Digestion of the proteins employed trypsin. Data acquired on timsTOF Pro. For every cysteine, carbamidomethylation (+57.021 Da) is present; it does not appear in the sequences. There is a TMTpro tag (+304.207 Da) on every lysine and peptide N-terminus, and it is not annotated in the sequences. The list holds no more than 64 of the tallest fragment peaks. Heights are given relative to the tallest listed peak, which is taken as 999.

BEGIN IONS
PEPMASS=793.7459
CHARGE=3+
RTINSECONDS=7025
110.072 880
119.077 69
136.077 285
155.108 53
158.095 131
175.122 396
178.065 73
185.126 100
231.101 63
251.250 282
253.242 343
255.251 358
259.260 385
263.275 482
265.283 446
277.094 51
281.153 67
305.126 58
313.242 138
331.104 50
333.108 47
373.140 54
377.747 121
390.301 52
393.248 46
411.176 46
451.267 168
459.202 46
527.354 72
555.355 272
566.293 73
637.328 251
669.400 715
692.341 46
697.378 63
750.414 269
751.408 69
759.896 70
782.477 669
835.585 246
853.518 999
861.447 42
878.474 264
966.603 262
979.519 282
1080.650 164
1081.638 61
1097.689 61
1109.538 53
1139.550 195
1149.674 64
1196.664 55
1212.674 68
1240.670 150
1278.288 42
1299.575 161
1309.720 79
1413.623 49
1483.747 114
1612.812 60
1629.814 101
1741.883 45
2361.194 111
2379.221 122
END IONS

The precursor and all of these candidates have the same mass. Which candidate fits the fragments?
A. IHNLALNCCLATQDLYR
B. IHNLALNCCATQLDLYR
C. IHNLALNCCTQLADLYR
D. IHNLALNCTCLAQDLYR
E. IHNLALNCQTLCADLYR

Answer: C
Matched b and y ions stand at 14 for A, 14 for B, 18 for C, 14 for D and 14 for E.

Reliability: very high
Fragment annotation: 110.07 -> immonium H, 136.08 -> immonium Y, 158.10 -> y(1)-NH3, 175.12 -> y(1), 390.30 -> a(1), 451.27 -> y(3), 459.20 -> internal ALNC, 527.35 -> a(2), 555.36 -> b(2), 566.29 -> y(4), 637.33 -> y(5), 669.40 -> b(3), 692.34 -> b(9)-NH3(2+), 750.41 -> y(6), 782.48 -> b(4), 853.52 -> b(5), 861.45 -> y(7)-NH3, 878.47 -> y(7), 966.60 -> b(6), 979.52 -> y(8), 1080.65 -> b(7), 1139.55 -> y(9), 1240.67 -> b(8), 1299.58 -> y(10), 1413.62 -> y(11), 1483.75 -> b(10)-H2O, 1612.81 -> b(11)-NH3, 1629.81 -> b(11), 2379.22 -> precursor